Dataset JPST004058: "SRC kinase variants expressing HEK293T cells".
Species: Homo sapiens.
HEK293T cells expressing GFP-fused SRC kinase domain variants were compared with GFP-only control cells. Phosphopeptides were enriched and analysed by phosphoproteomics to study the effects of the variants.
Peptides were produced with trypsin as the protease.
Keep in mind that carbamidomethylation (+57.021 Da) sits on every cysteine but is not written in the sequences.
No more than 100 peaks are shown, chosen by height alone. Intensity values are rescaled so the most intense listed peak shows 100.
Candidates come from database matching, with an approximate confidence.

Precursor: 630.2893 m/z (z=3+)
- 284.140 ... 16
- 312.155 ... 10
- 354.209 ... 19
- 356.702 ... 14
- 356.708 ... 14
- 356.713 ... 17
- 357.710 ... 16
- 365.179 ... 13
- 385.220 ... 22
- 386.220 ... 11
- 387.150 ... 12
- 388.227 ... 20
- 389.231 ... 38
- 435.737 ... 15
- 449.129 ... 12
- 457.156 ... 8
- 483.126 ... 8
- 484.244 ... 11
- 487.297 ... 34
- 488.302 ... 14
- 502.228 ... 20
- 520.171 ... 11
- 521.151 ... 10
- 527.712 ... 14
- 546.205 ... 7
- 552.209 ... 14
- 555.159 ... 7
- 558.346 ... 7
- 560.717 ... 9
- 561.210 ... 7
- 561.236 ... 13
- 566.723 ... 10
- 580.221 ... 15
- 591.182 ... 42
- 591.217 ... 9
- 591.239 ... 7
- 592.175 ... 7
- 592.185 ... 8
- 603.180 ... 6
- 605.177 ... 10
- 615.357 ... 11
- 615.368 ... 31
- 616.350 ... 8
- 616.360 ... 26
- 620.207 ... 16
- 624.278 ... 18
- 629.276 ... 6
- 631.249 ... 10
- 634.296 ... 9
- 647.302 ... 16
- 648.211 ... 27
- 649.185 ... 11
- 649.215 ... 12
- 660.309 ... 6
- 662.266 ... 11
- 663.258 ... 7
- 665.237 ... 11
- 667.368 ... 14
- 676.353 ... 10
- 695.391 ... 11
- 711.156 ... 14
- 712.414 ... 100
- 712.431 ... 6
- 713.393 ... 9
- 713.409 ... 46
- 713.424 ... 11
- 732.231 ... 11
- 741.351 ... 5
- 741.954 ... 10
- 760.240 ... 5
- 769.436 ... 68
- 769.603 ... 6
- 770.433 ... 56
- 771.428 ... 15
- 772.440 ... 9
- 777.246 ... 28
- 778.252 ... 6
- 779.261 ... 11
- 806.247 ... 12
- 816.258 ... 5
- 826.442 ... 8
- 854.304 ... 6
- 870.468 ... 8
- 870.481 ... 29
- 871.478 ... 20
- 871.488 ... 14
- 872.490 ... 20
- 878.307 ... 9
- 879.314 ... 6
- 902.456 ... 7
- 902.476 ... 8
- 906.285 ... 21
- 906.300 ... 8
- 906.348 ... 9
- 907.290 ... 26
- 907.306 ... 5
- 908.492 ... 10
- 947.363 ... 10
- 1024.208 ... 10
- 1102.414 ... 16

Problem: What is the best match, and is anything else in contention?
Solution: {"FY[Phospho]EAGEELTGPGAVAAAR": 0.99}

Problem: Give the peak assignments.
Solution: 712.414 is y8+, 769.436 is y9+, 770.433 is y9+ iso1, 591.182 is b4+, 487.297 is y5+, 870.481 is y10+, 777.246 is b6+, 648.211 is b5+, 385.220 is y9++, 906.285 is b7+, 871.478 is y10+ iso1, 388.227 is y4+, 624.278 is parent-H2O+++, 1102.414 is b9-H2O+, 435.737 is y10++, 871.488 is y10+ iso1, 356.708 is y8++, 488.302 is y5+ iso1, 387.150 is int EAGE, 649.215 is b5+ iso1, 695.391 is y8-NH3+, 615.357 is y7+, 676.353 is y15-H2O++, 558.346 is y6+, 778.252 is b6+ iso1, 741.351 is y16-NH3++

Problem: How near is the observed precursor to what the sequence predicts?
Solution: By calculation the m/z is 630.2874, which means an error of +3.0 ppm.

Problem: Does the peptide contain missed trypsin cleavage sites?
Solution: No, none.

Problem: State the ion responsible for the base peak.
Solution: Peak m/z 712.414 -> y8+: the last 8 residues (PGAVAAAR), charge 1+.

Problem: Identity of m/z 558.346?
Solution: The m/z 558.346 peak is y6+, meaning the last 6 residues (AVAAAR), charge 1+.